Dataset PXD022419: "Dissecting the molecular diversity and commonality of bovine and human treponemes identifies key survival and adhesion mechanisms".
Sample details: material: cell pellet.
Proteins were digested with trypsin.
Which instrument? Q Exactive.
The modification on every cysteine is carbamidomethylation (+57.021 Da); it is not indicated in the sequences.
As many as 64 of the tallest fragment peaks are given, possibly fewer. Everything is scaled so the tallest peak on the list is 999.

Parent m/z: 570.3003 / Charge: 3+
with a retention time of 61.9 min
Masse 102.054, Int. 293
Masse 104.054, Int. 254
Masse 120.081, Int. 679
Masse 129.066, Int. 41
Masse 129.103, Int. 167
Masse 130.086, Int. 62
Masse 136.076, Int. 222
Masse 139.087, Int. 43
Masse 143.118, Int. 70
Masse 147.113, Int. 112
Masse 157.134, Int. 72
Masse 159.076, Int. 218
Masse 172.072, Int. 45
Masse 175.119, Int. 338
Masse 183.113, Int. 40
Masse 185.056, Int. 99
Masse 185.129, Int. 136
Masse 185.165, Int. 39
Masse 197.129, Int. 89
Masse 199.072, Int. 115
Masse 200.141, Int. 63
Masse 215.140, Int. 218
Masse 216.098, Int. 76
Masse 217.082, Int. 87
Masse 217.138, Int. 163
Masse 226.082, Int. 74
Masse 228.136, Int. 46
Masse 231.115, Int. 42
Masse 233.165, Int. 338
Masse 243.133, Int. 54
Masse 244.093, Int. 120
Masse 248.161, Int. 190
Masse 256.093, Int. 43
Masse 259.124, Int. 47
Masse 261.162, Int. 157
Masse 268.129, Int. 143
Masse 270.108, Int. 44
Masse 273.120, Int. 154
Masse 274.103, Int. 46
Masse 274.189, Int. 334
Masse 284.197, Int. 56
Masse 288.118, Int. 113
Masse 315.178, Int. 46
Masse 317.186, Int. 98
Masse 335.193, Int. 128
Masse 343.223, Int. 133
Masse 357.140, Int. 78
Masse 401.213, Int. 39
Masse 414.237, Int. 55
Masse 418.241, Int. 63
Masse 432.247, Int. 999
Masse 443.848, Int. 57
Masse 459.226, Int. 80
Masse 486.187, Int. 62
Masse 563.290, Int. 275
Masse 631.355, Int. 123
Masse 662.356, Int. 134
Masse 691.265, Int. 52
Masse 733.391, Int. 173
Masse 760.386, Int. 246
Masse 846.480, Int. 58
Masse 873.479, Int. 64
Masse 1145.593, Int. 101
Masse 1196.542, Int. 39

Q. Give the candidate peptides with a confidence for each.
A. FISAESEVLAVMPSTK
Estimated probability: 0.99

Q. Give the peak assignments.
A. imm(E) = 102.054, imm(M) = 104.054, imm(F) = 120.081, y1-H2O = 129.103, y1-NH3 = 130.086, y1 = 147.113, internal LA-CO = 157.134, internal SA = 159.076, internal LA = 185.129, internal ES-H2O = 199.072, internal ES = 217.082, internal VM = 231.115, a2 = 233.165, y2 = 248.161, b2 = 261.162, internal SAE-H2O = 270.108, internal VLA = 284.197, internal SAE = 288.118, y3-H2O = 317.186, y3 = 335.193, b4-H2O = 401.213, y4-H2O = 414.237, y4 = 432.247, y5 = 563.290, y6 = 662.356, y7 = 733.391, y8 = 846.480

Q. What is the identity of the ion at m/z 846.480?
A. What appears at m/z 846.480 is y8, namely the last 8 residues (LAVMPSTK), charge 1+.